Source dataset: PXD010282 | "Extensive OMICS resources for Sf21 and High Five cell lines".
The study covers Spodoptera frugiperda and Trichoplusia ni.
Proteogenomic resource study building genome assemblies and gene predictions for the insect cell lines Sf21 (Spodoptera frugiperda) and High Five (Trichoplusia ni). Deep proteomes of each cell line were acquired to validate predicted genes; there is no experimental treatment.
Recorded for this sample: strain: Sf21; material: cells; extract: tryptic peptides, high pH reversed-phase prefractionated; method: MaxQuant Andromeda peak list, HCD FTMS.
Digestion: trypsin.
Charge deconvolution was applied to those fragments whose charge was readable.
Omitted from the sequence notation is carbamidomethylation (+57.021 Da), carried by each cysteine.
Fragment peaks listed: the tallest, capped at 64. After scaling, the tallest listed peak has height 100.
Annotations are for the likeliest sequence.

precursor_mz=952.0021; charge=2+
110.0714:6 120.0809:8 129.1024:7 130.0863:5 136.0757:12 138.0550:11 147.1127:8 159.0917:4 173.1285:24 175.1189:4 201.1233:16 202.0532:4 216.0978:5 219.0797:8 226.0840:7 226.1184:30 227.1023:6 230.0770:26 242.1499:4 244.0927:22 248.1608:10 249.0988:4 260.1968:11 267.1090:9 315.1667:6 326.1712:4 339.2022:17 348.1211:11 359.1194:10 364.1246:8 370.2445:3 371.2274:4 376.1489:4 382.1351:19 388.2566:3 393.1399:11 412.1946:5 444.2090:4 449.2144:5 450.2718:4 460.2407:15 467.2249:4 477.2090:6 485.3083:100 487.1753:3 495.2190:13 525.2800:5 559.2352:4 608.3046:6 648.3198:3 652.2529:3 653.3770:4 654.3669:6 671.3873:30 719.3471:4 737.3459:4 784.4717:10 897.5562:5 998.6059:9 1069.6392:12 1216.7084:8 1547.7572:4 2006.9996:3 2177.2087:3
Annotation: F immonium at 120.08, y1-H2O at 129.10, y1-NH3 at 130.09, y1 at 147.11, W immonium at 159.09, a2 at 173.13, b2 at 201.12, NE-CO internal at 216.10, NE-H2O internal at 226.08, PQ internal at 226.12, QI internal at 242.15, NE internal at 244.09, y2 at 260.20, b3 at 315.17, PQI internal at 339.20, NED internal at 359.12, y3-H2O at 370.24, y3-NH3 at 371.23, y3 at 388.26, WPQ internal at 412.19, b4 at 444.21, y4 at 485.31, NEDQ internal at 487.18, IWPQ internal at 525.28, b5 at 559.24, y5-NH3 at 654.37, y5 at 671.39, y6 at 784.47, y7 at 897.56, y8 at 998.61, y9 at 1069.64, y10 at 1216.71
Potential peptides:
1. SLNEDQFATIIWPQIK, 99%
Elemental formula: C88H135N21O26
Intensity explained: 62%
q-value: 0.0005
Species: Spodoptera frugiperda
Order taken from the database: S1-L2